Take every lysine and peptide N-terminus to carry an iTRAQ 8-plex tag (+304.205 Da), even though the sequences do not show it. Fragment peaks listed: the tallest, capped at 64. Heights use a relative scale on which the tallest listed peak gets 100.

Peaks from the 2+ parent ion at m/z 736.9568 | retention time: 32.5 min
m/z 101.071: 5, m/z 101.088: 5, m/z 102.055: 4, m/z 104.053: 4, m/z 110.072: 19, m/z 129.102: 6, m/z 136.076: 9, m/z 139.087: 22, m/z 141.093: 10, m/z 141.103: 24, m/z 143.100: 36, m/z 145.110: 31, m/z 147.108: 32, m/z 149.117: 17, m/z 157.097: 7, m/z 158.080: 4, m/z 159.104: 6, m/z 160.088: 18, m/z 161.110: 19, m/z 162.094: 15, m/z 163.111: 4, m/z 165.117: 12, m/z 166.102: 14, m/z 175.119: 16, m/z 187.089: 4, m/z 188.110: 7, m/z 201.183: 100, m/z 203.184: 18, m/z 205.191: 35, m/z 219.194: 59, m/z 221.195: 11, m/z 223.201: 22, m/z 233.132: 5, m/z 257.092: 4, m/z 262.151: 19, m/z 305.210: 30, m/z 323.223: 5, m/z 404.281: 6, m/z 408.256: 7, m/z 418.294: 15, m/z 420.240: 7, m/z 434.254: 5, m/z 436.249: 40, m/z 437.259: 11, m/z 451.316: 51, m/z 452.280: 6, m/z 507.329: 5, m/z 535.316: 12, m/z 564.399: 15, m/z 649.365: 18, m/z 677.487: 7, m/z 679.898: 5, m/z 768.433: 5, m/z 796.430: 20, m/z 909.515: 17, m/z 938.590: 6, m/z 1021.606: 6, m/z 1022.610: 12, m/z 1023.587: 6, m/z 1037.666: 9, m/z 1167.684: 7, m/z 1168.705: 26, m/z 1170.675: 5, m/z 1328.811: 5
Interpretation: MVNFLLK (prob. 99%)
Molecular formula: C55[13C]14H117N15[15N]2O15S
Monoisotopic mass: 1471.9046 Da
Precursor mass error: -3.8 ppm
Explained intensity: 26%
Bonds covered: 6 of 6
Observed mass: 1471.899 Da
Order not shown by the fragments: none
Matched peaks: 451.32 is y1, 436.25 is b1, 305.21 is tag ion, 796.43 is b4, 649.37 is b3, 909.52 is b5, 564.40 is y2, 535.32 is b2, 1022.61 is b6, 1037.67 is y6, 408.26 is a1, 677.49 is y3, 938.59 is y5, 768.43 is a4, 507.33 is a2, 104.05 is M immonium

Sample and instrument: Species: Acanthochromis polyacanthus. Sample conditions: material: whole brain; time: juvenile, 5 weeks old; extract: protein, tryptic peptides, SCX fractionated; mixed channels: control and elevated CO2 (short-term, long-term, inter-generational) for sensitive and tolerant parental phenotypes. Protein cleavage by trypsin. Acquired on Q Exactive HF.